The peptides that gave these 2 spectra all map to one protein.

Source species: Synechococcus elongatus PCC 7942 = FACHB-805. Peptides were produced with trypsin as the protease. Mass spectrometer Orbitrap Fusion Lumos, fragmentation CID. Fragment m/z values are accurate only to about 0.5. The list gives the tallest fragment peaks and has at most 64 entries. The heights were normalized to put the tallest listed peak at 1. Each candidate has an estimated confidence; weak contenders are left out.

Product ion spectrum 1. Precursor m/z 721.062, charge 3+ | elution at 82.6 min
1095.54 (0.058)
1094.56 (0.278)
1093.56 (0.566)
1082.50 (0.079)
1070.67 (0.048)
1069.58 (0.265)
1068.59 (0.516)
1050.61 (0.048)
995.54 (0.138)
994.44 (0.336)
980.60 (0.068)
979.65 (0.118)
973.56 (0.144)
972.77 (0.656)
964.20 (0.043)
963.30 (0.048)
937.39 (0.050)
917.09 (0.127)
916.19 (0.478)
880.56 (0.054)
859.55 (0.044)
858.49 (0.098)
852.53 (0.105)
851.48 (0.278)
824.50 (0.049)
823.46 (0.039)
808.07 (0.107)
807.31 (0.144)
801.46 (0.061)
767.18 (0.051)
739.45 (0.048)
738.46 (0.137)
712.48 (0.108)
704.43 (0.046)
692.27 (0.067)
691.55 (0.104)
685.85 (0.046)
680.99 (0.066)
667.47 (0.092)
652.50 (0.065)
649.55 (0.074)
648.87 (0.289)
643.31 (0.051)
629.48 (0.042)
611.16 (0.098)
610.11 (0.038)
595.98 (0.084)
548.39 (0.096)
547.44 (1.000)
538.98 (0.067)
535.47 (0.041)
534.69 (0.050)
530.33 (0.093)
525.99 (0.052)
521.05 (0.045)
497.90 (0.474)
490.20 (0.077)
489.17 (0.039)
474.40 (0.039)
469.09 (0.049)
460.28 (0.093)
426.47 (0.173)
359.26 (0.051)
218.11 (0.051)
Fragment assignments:
mz,ion
218.11,y2
530.33,y5
629.48,y6
801.46,y8
858.49,y9
1068.59,y11
359.26,b1
460.28,b2
824.50,b5
937.39,b6
994.44,b7
497.90,b7(2+)
1093.56,b8
547.44,b8(2+)
595.98,b9(2+)
652.50,b10(2+)
680.99,b11(2+)
880.56,b15(2+)
916.19,b16(2+)
972.77,b17(2+)
712.48,y7-18
1050.61,y11-18
807.31,b5-17 or b14-18(2+)
859.55,y9+i
995.54,b7+i
1069.58,y11+i
1094.56,b8+i
Assignment: (tmt)-ETYNSLGVPIGATVQAIQA
Posterior probability: 99%

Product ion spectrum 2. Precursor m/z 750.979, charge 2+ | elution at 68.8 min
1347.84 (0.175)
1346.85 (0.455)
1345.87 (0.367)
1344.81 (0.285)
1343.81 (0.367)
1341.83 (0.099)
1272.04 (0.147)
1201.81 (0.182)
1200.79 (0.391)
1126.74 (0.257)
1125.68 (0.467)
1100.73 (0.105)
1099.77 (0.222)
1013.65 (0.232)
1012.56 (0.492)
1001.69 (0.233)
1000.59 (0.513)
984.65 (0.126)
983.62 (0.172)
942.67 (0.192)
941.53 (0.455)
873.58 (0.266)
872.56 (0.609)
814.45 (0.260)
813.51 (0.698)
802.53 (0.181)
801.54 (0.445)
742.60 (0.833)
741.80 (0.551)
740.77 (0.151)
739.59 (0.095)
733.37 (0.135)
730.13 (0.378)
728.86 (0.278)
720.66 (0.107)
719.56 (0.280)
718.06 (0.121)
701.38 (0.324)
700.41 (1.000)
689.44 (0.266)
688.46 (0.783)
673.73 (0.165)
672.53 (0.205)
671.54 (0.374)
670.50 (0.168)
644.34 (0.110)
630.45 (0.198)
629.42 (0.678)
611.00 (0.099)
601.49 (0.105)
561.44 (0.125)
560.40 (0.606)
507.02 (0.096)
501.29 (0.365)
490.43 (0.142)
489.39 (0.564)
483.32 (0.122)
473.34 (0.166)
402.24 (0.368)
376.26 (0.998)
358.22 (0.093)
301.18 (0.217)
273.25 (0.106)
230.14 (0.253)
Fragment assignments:
mz,ion
376.26,y1
489.39,y2
560.40,y3
688.46,y4
801.54,y5
872.56,y6
1000.59,y7
1099.77,y8
1200.79,y9
301.18,b1
402.24,b2
501.29,b3
629.42,b4
700.41,b5
813.51,b6
941.53,b7
1012.56,b8
1125.68,b9
358.22,y1-18
670.50,y4-18
983.62,y7-17
483.32,b3-18
273.25,a1
473.34,a3
741.80,precursor-18(2+)
490.43,y2+i
561.44,y3+i
630.45,b4+i
689.44,y4+i
701.38,b5+i
802.53,y5+i
814.45,b6+i
873.58,y6+i
942.67,b7+i
984.65,y7-17+i
1001.69,y7+i
1013.65,b8+i
1100.73,y8+i
1126.74,b9+i
1201.81,y9+i
Assignment: (tmt)-ATVQAIQAIK(tmt)
Posterior probability: 99%

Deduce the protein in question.
Allophycocyanin beta chain (apcB, P06113, Synechococcus sp.).

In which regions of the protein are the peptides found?
ETYNSLGVPIGATVQAIQA (114-132), ATVQAIQAIK (125-134).

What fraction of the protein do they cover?
Residue count: 21 covered of 161 total (13%).